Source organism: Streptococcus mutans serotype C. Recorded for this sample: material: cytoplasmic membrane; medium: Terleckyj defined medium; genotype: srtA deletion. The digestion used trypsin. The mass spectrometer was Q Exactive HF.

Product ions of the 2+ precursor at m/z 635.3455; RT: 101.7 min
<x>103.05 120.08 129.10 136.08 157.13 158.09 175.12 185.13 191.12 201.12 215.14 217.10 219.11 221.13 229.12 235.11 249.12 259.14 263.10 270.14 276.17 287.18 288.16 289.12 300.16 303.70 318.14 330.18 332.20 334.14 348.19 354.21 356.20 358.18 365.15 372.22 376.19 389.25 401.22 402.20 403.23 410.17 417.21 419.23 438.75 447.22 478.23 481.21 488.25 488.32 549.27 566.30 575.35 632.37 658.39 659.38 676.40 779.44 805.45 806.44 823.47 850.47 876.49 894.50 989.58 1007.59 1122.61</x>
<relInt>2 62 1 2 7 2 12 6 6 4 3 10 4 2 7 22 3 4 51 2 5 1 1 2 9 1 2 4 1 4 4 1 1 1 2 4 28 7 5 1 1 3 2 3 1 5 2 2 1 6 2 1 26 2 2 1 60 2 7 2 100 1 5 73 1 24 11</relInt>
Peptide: FDLAFTSVLTR, 99%
Calculated mass: 1268.6765 Da
Error: -0.0 ppm
Bonds covered: 10 of 10
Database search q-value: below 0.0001
Neutral mass: 1268.676 Da
Residues whose order the peaks leave open: none
Labelled peaks:
120.08	immonium F
157.13	internal LA-CO
158.09	y1-NH3
175.12	y1
185.13	internal LA
191.12	internal AF-CO
201.12	internal DL-CO
215.14	internal LT
219.11	internal AF
221.13	internal FT-CO
229.12	internal DL
235.11	a2
249.12	internal FT
259.14	y2-NH3
263.10	b2
270.14	internal TSV-H2O
276.17	y2
288.16	internal TSV
300.16	internal DLA
332.20	internal LAF
348.19	a3
358.18	b3-H2O
372.22	y3-NH3
376.19	b3
389.25	y3
403.23	y7-H2O(2+)
419.23	a4
438.75	y8-H2O(2+)
447.22	b4
488.32	y4
575.35	y5
658.39	y6-H2O
676.40	y6
805.45	y7-H2O
806.44	y7-NH3
823.47	y7
876.49	y8-H2O
894.50	y8
989.58	y9-H2O
1007.59	y9
1122.61	y10